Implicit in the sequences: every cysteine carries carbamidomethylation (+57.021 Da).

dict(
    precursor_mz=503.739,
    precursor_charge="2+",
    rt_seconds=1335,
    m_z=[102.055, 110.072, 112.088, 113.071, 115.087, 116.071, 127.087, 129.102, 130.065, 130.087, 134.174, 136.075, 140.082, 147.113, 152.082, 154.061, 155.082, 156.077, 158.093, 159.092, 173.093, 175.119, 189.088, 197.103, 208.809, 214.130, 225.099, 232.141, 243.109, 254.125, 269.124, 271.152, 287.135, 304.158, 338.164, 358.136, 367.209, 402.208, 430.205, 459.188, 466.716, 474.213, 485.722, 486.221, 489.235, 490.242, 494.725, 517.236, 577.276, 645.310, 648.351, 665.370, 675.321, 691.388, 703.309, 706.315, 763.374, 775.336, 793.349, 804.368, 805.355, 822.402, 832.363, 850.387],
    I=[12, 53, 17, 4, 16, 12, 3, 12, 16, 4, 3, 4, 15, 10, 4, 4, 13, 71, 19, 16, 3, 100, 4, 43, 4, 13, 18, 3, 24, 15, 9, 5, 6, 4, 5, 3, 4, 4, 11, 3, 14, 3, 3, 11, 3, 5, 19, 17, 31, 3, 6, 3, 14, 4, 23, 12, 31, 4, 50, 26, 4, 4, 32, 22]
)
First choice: GRSESWER - 99%
Elemental formula: C41H63N15O15 | Calculated mass: 1005.4628 Da | Bond coverage: 6 of 7 | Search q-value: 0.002 | Species: Homo sapiens | Precursor neutral mass: 1005.463 Da | Cleavage: one end was not made by the enzyme
Labelled peaks: E immonium = 102.055, R-NH3 immonium = 112.088, y1-NH3 = 158.093, W immonium = 159.092, y1 = 175.119, b2-NH3 = 197.103, b2 = 214.130, y2-NH3 = 287.135, y2 = 304.158, a4 = 402.208, b4 = 430.205, y7-NH3 2+ = 466.716, y3 = 490.242, b5 = 517.236, y4 = 577.276, a6 = 675.321, b6 = 703.309, y5 = 706.315, y6-H2O = 775.336, y6 = 793.349, a7 = 804.368, b7 = 832.363

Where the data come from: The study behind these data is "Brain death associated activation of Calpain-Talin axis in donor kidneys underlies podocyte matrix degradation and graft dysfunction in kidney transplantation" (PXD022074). The sample derives from Homo sapiens. Sample details: run type: fraction series; material: kidney cortex biopsy, pooled; fraction: gel slice 21. The sample was digested using trypsin. Data were collected on Q Exactive HF.